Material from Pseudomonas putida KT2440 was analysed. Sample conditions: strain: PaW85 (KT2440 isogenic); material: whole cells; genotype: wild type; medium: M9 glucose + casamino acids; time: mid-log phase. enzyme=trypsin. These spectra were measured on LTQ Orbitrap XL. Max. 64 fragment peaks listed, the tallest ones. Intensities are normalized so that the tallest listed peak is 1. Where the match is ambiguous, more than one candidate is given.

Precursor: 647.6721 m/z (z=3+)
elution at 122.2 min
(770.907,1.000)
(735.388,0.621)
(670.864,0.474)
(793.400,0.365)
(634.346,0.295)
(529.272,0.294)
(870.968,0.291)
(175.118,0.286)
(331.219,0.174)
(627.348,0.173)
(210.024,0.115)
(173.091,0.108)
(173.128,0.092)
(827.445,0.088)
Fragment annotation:
mz,ion
173.091,a2
175.118,y1
331.219,y2
627.348,y10(2+)
670.864,y11(2+)
735.388,y12(2+)
770.907,y13(2+)
827.445,y14(2+)
870.968,y15(2+)
Possible identities:
1. EASLAESPQVQLEIDRR (near certain, 99%)
Modified residues: none
Chemical formula: C81H137N25O30
Backbone bonds with an ion: 8 of 16
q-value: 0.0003